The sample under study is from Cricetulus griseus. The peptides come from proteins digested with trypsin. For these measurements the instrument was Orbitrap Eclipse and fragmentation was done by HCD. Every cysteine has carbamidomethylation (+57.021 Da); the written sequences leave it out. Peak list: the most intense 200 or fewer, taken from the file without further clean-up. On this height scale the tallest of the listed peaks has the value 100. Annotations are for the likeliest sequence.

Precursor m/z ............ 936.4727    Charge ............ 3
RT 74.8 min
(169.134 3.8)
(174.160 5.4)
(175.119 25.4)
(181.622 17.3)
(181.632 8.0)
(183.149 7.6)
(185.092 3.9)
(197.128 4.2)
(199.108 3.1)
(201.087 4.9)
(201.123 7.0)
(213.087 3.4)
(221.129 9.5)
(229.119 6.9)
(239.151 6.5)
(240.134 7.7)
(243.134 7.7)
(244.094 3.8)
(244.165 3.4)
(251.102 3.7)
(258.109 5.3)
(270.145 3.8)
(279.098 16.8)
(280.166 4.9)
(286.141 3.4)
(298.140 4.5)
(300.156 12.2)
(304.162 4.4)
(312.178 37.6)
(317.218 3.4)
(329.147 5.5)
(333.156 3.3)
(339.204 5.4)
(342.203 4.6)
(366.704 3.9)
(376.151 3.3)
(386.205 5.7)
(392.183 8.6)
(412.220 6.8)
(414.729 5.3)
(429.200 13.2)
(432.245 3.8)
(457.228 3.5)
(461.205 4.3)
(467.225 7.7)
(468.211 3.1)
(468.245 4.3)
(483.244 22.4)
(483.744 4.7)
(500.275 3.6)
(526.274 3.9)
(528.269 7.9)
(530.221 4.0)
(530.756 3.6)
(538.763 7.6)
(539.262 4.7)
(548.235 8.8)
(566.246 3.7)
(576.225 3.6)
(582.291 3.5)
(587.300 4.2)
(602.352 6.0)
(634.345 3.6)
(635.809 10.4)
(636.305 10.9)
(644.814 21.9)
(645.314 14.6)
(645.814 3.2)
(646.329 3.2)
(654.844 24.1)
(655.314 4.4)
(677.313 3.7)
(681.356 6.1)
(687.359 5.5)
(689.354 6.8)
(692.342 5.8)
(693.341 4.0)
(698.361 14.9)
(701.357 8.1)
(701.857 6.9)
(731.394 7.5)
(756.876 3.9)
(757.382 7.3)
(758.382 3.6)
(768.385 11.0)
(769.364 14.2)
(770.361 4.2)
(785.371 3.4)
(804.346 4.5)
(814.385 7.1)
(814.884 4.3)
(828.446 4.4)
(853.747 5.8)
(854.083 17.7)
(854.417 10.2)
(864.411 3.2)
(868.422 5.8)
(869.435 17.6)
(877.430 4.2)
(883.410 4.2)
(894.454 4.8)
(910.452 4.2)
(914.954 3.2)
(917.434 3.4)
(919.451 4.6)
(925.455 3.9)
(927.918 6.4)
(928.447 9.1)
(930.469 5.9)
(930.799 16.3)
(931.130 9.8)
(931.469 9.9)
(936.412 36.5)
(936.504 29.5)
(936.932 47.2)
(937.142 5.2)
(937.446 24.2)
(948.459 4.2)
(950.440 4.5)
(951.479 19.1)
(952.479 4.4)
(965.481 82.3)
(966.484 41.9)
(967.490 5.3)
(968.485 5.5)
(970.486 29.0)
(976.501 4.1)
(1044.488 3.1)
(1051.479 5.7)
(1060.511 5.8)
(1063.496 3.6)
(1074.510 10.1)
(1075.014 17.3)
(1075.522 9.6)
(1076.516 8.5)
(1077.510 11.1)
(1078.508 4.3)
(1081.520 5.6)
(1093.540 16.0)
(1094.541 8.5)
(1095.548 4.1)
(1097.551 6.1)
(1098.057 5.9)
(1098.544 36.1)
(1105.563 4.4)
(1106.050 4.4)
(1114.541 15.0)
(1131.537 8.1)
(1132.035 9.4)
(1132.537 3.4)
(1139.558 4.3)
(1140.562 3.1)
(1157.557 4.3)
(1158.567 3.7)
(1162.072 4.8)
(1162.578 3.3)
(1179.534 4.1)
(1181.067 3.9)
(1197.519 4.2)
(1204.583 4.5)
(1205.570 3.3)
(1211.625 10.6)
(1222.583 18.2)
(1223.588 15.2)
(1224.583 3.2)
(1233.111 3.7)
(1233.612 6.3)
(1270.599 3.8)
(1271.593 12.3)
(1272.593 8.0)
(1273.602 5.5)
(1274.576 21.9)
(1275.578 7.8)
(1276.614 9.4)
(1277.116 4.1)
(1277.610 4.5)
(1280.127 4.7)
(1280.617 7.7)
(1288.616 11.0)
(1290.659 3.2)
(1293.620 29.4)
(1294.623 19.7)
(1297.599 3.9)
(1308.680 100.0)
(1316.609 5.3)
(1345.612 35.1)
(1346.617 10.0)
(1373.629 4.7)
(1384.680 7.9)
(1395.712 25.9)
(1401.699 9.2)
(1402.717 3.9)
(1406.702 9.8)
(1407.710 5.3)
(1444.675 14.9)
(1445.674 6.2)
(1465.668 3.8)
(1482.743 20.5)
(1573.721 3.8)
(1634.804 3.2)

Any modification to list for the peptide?
No, nothing to report.

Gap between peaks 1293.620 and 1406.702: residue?
They sit 113.082 apart, and that matches leucine or isoleucine (L/I) (residue mass 113.084).

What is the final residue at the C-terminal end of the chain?
The residue is arginine (R).

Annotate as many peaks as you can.
175.12,y1+ +R
312.18,y2+ +H
526.27,y4+ +VD
655.31,y5+ +E
769.36,y6+ +N
868.42,y7+ +V
965.48,y8+ +P
483.24,y8++
1093.54,y9+ +Q
1222.58,y10+ +E
1293.62,y11+ +A
1406.70,y12+ +I
1634.80,y14+ +DL
1162.07,y20++
386.21,b3+ +QKE
1060.51,b9+
530.76,b9++
587.30,b10++ +I
1288.62,b11+ +D
644.81,b11++
1401.70,b12+ +L
701.36,b12++
970.49,b17++
948.46,y8-NH3+
538.76,y9-NH3++
1204.58,y10-H2O+
1205.57,y10-NH3+
239.15,b2-H2O+
240.13,b2-NH3+
185.09,b3-NH3++
468.25,b4-NH3+
582.29,b5-NH3+
1270.60,b11-H2O+
1271.59,b11-NH3+
635.81,b11-H2O++
636.31,b11-NH3++
1384.68,b12-NH3+
692.34,b12-H2O++
930.47,parent-H2O+++
930.80,parent-NH3+++
300.16,internal-AID
329.15,internal-AEQ
333.16,internal-NFA
342.20,internal-IDL
483.74,y8++ isotope
539.26,y9-NH3++ isotope
645.31,b11++ isotope
645.81,b11++ 2nd isotope
701.86,b12++ isotope
770.36,y6+ isotope
931.13,parent-NH3+++ isotope
931.47,parent-NH3+++ 2nd isotope
966.48,y8+ isotope
967.49,y8+ 2nd isotope
968.49,y8+ 3rd isotope
1094.54,y9+ isotope
1095.55,y9+ 2nd isotope
1162.58,y20++ isotope
1223.59,y10+ isotope
1224.58,y10+ 2nd isotope
1272.59,b11-NH3+ isotope
1273.60,b11-NH3+ 2nd isotope

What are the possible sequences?
QKEVNENFAIDLIAEQPVNEVDHR (99%)
Probably co-isolated: YDLSSPIQTTSTLYER (2+), giving b2+ 279.10, y2+ 304.16, b3+ 392.18, y3+ 467.23, b5+ 566.25, y5+ 681.36, y6+ 768.39, y7+ 869.44, y9+ 1098.54, y10+ 1211.63, b12+ 1294.62, y11+ 1308.68, y12+ 1395.71, b13+ 1407.71, y13+ 1482.74